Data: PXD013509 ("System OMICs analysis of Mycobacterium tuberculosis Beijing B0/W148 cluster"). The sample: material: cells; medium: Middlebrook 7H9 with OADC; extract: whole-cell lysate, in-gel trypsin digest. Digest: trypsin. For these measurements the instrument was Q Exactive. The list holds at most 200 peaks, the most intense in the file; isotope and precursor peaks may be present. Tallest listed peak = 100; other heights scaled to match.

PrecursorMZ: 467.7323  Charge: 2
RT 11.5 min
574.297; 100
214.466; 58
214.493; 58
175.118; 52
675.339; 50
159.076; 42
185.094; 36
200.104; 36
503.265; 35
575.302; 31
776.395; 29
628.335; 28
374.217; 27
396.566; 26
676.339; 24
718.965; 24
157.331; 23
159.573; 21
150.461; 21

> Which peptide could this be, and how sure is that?
SATTAEQAR
P(correct): 99%

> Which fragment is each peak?
159.076 [b2], 175.118 [y1], 200.104 [internal QA], 374.217 [y3], 503.265 [y4], 574.297 [y5], 575.302 [y5 isotope], 675.339 [y6], 676.339 [y6 isotope], 776.395 [y7]

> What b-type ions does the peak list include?
b2.

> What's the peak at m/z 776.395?
The m/z 776.395 peak is y7, meaning the last 7 residues (TTAEQAR), charge 1+.

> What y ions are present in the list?
y1, y3, y4, y5, y6 and y7.